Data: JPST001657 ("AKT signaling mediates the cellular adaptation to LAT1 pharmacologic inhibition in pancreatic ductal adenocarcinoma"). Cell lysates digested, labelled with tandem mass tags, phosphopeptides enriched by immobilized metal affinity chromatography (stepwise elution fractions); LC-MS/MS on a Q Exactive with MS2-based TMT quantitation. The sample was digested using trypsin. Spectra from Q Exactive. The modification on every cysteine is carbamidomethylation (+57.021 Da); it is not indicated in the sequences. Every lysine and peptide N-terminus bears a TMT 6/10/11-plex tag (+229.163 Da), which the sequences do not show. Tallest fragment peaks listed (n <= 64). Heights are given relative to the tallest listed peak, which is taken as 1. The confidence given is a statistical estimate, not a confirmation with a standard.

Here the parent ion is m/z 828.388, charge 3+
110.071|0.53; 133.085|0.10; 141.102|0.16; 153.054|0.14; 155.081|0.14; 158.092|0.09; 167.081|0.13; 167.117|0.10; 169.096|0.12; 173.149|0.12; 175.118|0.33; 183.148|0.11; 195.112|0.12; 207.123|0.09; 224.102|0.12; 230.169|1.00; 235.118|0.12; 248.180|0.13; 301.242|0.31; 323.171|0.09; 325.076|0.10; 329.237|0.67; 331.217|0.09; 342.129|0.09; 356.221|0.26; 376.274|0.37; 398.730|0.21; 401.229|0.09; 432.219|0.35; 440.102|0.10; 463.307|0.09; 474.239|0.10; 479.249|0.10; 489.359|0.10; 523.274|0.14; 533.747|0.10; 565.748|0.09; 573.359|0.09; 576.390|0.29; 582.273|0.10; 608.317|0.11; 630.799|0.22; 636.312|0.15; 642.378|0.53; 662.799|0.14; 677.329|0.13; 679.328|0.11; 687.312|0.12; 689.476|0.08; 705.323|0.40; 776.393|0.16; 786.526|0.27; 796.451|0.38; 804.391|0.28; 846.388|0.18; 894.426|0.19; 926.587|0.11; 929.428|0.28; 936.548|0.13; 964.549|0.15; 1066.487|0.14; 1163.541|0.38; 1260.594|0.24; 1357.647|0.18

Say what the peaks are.
110.071 is H immonium; 158.092 is y1-NH3; 175.118 is y1; 230.169 is intact tag; 301.242 is a1; 323.171 is internal PGPA; 329.237 is b1; 432.219 is y3; 533.747 is y9-CH4SO²⁺; 565.748 is y9²⁺; 573.359 is b3; 630.799 is y11-CH4SO²⁺; 642.378 is b4-H3PO4; 662.799 is y11²⁺; 796.451 is b6-H3PO4; 846.388 is y7; 894.426 is b6; 929.428 is y8-CH4SO; 964.549 is b8-H3PO4; 1066.487 is y9-CH4SO; 1163.541 is y10-CH4SO; 1260.594 is y11-CH4SO; 1357.647 is y12-CH4SO

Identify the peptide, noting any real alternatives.
VPFS[+79.9663]PGPAPPPHM[+15.9949]GELDQER
Reliability: 0.90
Could also be: none close

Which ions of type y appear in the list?
y1, y3, y7, y9 and y11.

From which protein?
GRB10-interacting GYF protein 2 (GIGYF2, Q6Y7W6), residues 590 to 609.

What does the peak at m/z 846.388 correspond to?
m/z: 846.388 | Ion: y7 | Description: the last 7 residues (GELDQER), charge 1+